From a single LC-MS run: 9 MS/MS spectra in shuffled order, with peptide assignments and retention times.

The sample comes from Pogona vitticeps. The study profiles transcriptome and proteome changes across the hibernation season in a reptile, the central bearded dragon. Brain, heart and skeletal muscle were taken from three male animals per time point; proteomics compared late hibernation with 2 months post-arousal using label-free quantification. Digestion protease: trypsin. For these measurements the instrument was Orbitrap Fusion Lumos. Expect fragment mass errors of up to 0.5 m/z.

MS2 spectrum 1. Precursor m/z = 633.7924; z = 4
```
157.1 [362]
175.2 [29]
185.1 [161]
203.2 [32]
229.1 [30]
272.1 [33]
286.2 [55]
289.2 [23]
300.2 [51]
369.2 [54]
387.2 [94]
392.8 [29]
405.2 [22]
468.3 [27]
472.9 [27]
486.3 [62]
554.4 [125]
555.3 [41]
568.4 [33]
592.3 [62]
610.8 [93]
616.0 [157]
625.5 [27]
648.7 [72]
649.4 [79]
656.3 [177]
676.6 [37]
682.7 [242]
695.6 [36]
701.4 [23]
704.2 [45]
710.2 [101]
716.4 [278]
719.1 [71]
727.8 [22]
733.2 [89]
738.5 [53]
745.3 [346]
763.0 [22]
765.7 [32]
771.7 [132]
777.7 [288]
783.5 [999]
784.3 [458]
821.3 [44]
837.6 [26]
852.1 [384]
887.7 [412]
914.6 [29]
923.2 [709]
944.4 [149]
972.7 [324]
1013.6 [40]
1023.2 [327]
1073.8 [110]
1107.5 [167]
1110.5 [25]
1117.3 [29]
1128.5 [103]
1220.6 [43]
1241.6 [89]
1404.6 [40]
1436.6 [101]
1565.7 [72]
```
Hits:
1. ALDSTTVAAHESEIYC(+57.02)KTC(+57.02)YGR, probability 0.99
Identified fragments: y1 (175.2), y5 (656.3), y6 (784.3), y6++ (392.8), y7 (944.4), y7++ (472.9), y8 (1107.5), y8++ (554.4), y9 (1220.6), y9++ (610.8), y11 (1436.6), y11++ (719.1), y12 (1565.7), y12++ (783.5), y13++ (852.1), y14++ (887.7), y15++ (923.2), y15+++ (616.0), y16++ (972.7), y17++ (1023.2), y17+++ (682.7), y18++ (1073.8), y18+++ (716.4), y19++ (1117.3), y19+++ (745.3), b2 (185.1), b3 (300.2), b4 (387.2), b4-H2O (369.2), a3 (272.1), y1-H2O or a2 (157.1), y20-H2O+++ or y20-NH3+++ (777.7)
RT (min): 46.7

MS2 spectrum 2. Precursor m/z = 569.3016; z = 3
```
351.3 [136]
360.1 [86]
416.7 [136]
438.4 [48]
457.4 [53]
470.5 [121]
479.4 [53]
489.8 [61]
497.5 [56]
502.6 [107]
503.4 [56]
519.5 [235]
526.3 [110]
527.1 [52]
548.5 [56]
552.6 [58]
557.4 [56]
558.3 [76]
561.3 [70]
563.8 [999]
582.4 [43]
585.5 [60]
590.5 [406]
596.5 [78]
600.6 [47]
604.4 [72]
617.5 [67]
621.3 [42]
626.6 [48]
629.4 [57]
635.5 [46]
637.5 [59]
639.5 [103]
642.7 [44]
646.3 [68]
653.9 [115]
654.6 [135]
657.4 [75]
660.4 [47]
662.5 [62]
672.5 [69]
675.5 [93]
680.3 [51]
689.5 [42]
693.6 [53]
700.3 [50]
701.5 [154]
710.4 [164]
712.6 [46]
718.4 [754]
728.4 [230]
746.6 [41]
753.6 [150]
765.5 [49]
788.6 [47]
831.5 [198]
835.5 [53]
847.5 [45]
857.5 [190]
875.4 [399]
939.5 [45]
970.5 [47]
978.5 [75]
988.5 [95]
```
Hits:
1. EAAKDAAAFIQASKER, probability 0.99
Identified fragments: y5 (590.5), y6 (718.4), y7 (831.5), y8 (978.5), y8++ (489.8), y11++ (596.5), y12++ (653.9), y14++ (753.6), y14+++ (502.6), b7 (657.4), b8 (728.4), b9 (875.4), b10 (988.5), y6-NH3 (701.5), b8-H2O (710.4), b9-H2O (857.5), b10-H2O (970.5)
RT (min): 44.5

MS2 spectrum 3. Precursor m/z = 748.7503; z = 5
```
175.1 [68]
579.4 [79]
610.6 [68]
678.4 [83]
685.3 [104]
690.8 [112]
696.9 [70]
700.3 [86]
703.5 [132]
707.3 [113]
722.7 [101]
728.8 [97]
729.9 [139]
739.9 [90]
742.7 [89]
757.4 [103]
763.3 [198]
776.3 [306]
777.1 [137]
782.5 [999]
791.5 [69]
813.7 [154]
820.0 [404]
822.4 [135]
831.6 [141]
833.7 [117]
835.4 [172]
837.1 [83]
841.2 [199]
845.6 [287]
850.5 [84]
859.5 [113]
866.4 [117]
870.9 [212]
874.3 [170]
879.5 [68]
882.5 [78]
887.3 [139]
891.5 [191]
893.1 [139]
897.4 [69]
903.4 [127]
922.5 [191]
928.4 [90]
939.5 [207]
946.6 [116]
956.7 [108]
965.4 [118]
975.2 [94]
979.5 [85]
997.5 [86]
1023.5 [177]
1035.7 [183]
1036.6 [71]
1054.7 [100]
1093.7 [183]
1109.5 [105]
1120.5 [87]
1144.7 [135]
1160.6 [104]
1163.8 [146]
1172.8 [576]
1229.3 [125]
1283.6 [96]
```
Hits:
1. SSSTGGEKLGESYIGTDC(+57.02)EDIHQKHTSGAQSGIFR, probability 0.99
Identified fragments: y5 (579.4), y6 (707.3), y9 (922.5), y10 (1023.5), y11 (1160.6), y16++ (891.5), y19++ (1093.7), y20+++ (763.3), y21++ (1172.8), y21+++ (782.5), y22++ (1229.3), y22+++ (820.0), y23+++ (874.3), y24+++ (903.4), y26+++ (965.4), b12 (1120.5), b13 (1283.6), b30+++ (1054.7), y16-H2O++ (882.5), y21-H2O+++ (776.3), y8 or b17++ (835.4)
RT (min): 45.3

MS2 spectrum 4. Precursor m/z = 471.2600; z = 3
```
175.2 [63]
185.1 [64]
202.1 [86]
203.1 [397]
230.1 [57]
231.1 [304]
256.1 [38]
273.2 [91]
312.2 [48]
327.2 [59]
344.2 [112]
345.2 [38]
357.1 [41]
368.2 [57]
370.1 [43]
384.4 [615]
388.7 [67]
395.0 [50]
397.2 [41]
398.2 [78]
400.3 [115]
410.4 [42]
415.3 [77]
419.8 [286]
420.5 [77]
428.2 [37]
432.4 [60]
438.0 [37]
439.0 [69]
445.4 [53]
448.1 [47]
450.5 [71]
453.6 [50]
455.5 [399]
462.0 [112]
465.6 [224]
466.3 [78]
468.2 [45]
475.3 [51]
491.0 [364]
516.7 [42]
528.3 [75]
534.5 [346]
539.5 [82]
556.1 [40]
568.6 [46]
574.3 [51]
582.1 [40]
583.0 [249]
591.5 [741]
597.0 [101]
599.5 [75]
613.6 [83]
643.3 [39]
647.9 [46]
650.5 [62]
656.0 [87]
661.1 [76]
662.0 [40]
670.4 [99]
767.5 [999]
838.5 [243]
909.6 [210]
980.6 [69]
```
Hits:
1. TENSAAAPAAKPKR, probability 0.99
Identified fragments: y1 (175.2), y3 (400.3), y4 (528.3), y5 (599.5), y6 (670.4), y7 (767.5), y7++ (384.4), y8 (838.5), y8++ (419.8), y9 (909.6), y9++ (455.5), y10 (980.6), y10++ (491.0), y11++ (534.5), y12++ (591.5), y13++ (656.0), b2 (231.1), b6 (574.3), b3-H2O (327.2), a2 (203.1), a5 (475.3), precursor-H2O+++ (465.6)
RT (min): 25.1

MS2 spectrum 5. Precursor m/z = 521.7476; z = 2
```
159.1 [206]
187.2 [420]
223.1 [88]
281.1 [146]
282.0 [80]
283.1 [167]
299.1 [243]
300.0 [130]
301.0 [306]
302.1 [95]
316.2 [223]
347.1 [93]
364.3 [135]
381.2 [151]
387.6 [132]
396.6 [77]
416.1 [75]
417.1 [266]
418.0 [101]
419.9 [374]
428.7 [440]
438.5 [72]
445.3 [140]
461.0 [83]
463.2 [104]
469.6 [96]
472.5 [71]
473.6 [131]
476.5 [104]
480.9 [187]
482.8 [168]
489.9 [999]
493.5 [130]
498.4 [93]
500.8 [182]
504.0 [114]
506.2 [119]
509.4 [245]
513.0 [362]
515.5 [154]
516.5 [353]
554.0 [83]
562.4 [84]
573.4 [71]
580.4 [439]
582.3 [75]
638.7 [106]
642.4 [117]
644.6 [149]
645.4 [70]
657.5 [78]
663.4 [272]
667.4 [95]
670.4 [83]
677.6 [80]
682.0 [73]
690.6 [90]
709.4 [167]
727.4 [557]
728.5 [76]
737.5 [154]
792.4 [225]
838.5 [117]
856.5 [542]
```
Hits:
1. GEEFAKSM(+15.99)K, probability 0.99
Identified fragments: y3 (381.2), y4 (509.4), y5 (580.4), y6 (727.4), y7 (856.5), y7++ (428.7), y8++ (493.5), b2 (187.2), b3 (316.2), b4 (463.2), y5-H2O (562.4), y6-H2O (709.4), y7-H2O (838.5), a2 (159.1), y6++ or y3-NH3 (364.3), precursor-H2O++ (513.0), y6 13C (728.5)
RT (min): 28.3

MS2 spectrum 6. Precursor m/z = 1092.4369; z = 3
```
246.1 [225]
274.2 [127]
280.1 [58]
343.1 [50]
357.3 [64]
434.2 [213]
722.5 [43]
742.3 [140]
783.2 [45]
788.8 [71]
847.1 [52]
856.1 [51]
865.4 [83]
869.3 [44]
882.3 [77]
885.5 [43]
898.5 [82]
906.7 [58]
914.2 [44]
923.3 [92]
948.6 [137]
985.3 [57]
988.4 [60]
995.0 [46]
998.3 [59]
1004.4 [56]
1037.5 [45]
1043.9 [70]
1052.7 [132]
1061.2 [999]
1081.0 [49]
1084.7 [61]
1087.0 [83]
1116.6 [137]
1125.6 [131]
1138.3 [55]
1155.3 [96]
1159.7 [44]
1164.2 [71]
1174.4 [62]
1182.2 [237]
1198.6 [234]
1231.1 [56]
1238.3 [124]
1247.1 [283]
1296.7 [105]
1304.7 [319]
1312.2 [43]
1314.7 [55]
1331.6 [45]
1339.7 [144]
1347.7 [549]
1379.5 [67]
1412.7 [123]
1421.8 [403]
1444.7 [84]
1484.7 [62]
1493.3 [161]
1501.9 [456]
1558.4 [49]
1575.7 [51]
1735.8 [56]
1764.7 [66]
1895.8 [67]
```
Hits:
1. C(+57.02)LC(+57.02)FSDENEPQC(+57.02)C(+57.02)MMDNWRPC(+57.02)QPLK, probability 0.99
Identified fragments: y3 (357.3), y6 (742.3), y7 (898.5), y8 (1084.7), y9 (1198.6), y11 (1444.7), y12 (1575.7), y13 (1735.8), y14 (1895.8), y14++ (948.6), y16++ (1061.2), y17++ (1125.6), y19++ (1247.1), y20++ (1304.7), y21++ (1347.7), y22++ (1421.8), y23++ (1501.9), y24++ (1558.4), b2 (274.2), b3 (434.2), b6 (783.2), b9 (1155.3), y17-H2O++ (1116.6), y19-H2O++ (1238.3), y22-H2O++ (1412.7), y23-NH3++ (1493.3), b9-NH3 (1138.3), a2 (246.1), a8 (998.3)
RT (min): 58.7

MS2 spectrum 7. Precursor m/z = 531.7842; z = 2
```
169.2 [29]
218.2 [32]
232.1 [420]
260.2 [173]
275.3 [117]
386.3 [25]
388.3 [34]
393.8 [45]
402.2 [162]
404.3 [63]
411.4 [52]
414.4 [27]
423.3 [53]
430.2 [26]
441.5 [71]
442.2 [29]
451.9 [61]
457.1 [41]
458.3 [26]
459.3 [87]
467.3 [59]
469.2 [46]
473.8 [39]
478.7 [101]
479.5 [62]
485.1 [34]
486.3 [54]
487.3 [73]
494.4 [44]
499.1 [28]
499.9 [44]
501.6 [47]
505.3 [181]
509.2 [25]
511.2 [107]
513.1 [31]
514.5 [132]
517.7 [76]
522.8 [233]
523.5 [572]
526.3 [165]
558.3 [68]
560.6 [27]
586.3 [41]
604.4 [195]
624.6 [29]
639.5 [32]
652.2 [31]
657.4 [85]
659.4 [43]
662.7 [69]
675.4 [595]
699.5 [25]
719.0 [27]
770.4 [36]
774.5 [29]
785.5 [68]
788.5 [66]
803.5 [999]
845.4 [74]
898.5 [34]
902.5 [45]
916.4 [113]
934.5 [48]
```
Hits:
1. C(+57.02)VKAVTEGAK, probability 0.99
Identified fragments: y2 (218.2), y3 (275.3), y4 (404.3), y5 (505.3), y6 (604.4), y7 (675.4), y8 (803.5), y8++ (402.2), y9 (902.5), b2 (260.2), b3 (388.3), b4 (459.3), b5 (558.3), b6 (659.4), b7 (788.5), b8 (845.4), b9 (916.4), y4-H2O (386.3), y5-H2O (487.3), y6-H2O (586.3), y7-H2O (657.4), y8-H2O (785.5), b4-NH3 (442.2), b7-H2O (770.4), b9-H2O (898.5), a2 (232.1), precursor-H2O++ (522.8)
RT (min): 27.7

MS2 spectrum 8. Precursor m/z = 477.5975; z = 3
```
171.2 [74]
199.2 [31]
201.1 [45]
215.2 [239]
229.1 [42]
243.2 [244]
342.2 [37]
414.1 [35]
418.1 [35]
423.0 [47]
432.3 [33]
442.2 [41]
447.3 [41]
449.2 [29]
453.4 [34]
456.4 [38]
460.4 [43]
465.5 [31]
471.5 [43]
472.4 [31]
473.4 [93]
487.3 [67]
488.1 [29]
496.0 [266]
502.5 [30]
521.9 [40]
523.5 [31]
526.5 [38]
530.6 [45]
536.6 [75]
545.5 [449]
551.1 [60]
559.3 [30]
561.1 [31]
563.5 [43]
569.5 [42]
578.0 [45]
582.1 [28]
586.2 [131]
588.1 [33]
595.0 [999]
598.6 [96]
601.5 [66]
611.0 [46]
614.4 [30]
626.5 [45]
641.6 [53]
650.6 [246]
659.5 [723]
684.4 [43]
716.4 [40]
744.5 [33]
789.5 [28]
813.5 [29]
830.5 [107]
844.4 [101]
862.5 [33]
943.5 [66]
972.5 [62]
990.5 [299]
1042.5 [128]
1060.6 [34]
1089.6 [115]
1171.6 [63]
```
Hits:
1. IEVVC(+57.02)NDRLGKK, probability 0.99
Identified fragments: y5 (601.5), y6 (716.4), y7 (830.5), y8 (990.5), y8++ (496.0), y9 (1089.6), y9++ (545.5), y10++ (595.0), y11++ (659.5), b2 (243.2), b3 (342.2), y8-H2O (972.5), y10-NH3 (1171.6), y11-H2O++ (650.6), a2 (215.2), y10-H2O++ or y10-NH3++ (586.2)
RT (min): 35.7

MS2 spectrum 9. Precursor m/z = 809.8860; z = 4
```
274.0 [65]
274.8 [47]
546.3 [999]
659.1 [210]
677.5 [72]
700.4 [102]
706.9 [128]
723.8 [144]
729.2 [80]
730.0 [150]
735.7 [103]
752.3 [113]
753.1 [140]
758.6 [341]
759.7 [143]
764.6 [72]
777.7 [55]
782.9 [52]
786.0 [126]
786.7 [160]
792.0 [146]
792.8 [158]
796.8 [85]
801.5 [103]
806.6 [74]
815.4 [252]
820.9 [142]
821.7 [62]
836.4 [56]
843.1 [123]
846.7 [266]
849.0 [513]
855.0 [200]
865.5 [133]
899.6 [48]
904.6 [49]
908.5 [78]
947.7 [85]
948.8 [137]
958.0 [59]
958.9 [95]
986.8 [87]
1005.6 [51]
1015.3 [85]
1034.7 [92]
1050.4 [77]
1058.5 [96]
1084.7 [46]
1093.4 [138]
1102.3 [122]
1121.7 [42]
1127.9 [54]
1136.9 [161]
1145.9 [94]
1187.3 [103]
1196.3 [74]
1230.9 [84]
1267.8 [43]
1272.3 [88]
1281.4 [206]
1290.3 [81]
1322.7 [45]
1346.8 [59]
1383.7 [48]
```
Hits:
1. SRTIESTETYSQHAHSVGGSSSTSTIPIC(+57.02)R, probability 0.99
Identified fragments: y8 (947.7), y9 (1034.7), y10 (1121.7), y13 (1322.7), b8 (904.6), b9 (1005.6), b12 (1383.7), b16++ (908.5), b17++ (958.0), b18++ (986.8), b19++ (1015.3), b20++ (1058.5), b21++ (1102.3), b22++ (1145.9), b23++ (1196.3), b25++ (1290.3), b26++ (1346.8), b16-H2O++ (899.6), b23-H2O++ (1187.3)
RT (min): 41.3